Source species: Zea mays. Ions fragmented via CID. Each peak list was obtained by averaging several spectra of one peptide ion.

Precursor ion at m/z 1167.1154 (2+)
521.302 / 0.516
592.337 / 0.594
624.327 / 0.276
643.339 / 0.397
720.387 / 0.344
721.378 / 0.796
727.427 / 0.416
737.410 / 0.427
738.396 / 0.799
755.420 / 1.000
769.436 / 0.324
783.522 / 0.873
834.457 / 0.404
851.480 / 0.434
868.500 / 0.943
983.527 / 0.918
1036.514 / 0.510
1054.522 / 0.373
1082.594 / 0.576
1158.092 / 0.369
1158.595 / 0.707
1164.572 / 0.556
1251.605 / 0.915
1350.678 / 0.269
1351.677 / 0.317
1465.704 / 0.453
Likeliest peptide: LLVDNSLLDVSQSDLEANLFK
ID confidence: 99%
Explained intensity: 84% | Order not shown by the fragments: L1-L7, S13-D14, N18-K21
Identified fragments:
521.302  y4
592.337  y5
624.327  b6-H2O
721.378  y6
727.427  a7
737.410  b7-H2O
738.396  b7-NH3
755.420  b7
834.457  y7
851.480  b8-NH3
868.500  b8
983.527  b9
1036.514  y9
1082.594  b10
1158.092  prec-H2O^2
1158.595  prec-NH3^2
1164.572  y10
1251.605  y11
1350.678  y12
1351.677  y12 13C
1465.704  y13